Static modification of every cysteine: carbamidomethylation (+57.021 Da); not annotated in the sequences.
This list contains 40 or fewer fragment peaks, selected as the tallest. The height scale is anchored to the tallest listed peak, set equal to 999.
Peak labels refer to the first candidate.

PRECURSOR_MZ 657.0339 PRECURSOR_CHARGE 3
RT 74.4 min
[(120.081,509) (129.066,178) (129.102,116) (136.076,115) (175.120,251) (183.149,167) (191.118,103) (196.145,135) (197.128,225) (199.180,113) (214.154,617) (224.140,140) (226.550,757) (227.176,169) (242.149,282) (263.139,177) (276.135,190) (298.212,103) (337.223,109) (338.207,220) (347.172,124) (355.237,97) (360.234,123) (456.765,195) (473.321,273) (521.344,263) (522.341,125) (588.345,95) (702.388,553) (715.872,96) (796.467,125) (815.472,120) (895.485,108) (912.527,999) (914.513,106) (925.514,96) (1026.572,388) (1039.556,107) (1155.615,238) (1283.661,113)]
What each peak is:
Imm-F 120.081
y1 175.120
internal II-CO 199.180
a2 214.154
b2-H2O 224.140
internal II 227.176
b2 242.149
internal FQ 276.135
internal ILA 298.212
b3-H2O 337.223
b3-NH3 338.207
internal AFQ 347.172
b3 355.237
y3 360.234
y8^2 456.765
y4 473.321
b5-H2O 521.344
y5 588.345
y6 702.388
y12^2 715.872
b7-H2O 796.467
y7 815.472
y8-NH3 895.485
y8 912.527
b8-H2O 925.514
y9 1026.572
b9-H2O 1039.556
y10 1155.615
y11 1283.661
Rank 1: QIILAFQENPINDLGKR
Probability: 99%
Modifications: none | Molecular formula: C88H145N25O26 | Matched intensity: 76% | Bond coverage: 13 of 16 | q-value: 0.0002 | Observed mass: 1968.080 Da | Order not fixed by the main ion series: Q1-I2, L4-A5, G15-K16

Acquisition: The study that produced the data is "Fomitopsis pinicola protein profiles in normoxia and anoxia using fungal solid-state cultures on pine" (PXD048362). The sample was taken from Fomitopsis pinicola. The peptides result from digestion with trypsin. The instrument used was Orbitrap Exploris 480.